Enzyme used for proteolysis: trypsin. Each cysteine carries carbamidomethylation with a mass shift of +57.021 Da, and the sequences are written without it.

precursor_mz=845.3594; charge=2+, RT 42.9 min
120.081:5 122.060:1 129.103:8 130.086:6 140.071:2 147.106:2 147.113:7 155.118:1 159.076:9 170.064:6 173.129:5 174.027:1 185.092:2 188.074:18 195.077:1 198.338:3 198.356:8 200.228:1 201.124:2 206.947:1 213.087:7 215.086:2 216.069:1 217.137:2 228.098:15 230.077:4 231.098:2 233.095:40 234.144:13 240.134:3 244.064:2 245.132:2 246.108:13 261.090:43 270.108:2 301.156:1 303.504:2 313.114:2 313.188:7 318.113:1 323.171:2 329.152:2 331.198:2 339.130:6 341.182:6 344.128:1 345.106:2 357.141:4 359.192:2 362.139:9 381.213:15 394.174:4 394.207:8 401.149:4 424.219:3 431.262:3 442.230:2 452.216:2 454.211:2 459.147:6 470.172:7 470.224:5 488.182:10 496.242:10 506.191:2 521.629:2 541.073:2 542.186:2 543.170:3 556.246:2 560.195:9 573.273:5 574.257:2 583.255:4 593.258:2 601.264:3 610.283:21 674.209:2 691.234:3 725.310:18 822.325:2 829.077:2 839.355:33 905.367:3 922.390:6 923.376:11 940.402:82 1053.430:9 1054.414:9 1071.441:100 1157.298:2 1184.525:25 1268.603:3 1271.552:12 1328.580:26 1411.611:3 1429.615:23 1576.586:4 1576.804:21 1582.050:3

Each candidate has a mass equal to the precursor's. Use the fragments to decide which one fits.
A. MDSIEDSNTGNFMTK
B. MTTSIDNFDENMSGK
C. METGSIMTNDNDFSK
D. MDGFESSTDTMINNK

Candidate C. b and y ions matched in the spectrum: 1 for A, 2 for B, 16 for C and 1 for D.

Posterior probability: 0.99
Peak labels:
  147.113 y1
  234.144 y2
  381.213 y3
  496.242 y4
  610.283 y5
  725.310 y6
  839.355 y7
  940.402 y8
  1071.441 y9
  1184.525 y10
  1271.552 y11
  1328.580 y12
  1429.615 y13
  261.090 b2
  362.139 b3
  506.191 b5
  129.103 y1-H2O
  130.086 y1-NH3
  593.258 y5-NH3
  822.325 y7-NH3
  922.390 y8-H2O
  923.376 y8-NH3
  1053.430 y9-H2O
  1054.414 y9-NH3
  1411.611 y13-H2O
  344.128 b3-H2O
  401.149 b4-H2O
  488.182 b5-H2O
  601.264 b6-H2O
  233.095 a2
  159.076 internal TG
  173.129 internal SI-CO
  201.124 internal SI
  213.087 internal ET-H2O
  217.137 internal IM-CO
  228.098 internal TGS-H2O
  230.077 internal ND
  231.098 internal ET
  245.132 internal IM
  246.108 internal TGS
  345.106 internal DND
  359.192 internal TGSI
  459.147 internal NDND
  120.081 immonium F